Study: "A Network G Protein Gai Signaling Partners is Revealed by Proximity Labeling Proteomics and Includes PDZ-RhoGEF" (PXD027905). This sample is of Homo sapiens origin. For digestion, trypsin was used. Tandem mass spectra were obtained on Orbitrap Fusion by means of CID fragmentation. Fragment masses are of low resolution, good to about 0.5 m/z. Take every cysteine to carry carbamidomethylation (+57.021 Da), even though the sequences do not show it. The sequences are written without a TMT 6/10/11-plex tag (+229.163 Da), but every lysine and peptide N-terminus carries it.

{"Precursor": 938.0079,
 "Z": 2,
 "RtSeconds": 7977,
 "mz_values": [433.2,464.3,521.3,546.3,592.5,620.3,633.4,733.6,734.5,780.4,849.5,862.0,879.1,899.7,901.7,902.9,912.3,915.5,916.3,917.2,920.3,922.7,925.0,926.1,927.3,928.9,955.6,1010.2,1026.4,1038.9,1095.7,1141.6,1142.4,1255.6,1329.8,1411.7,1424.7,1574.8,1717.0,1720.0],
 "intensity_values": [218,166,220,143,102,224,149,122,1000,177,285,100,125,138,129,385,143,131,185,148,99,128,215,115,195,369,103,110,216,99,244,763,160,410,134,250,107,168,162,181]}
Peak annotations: 734.5 = y_5 | 1141.6 = b_8 | 1255.6 = y_9 | 928.9 = precursor-H2O++ | 849.5 = y_6 | 1411.7 = y_11 | 1095.7 = y_8 | 620.3 = b_4 | 521.3 = b_3 | 433.2 = y_2 | 1026.4 = b_7 | 780.4 = b_5 | 1574.8 = y_12 | 464.3 = b_2 | 633.4 = y_4 | 546.3 = y_3 | 1424.7 = b_11-H2O
Suggested sequence: AYGVCFVDTSLGK (99%)
Modifications: only the fixed ones; Molecular formula: C79[13C]8H137N17[15N]2O24S; Calculated mass: 1874.0014 Da; Intensity explained: 60%; Bonds covered: 10 of 12; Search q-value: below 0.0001; Protein: DNA mismatch repair protein Msh6 (MSH6, P52701); Location: 555-567; Protein's organism: Homo sapiens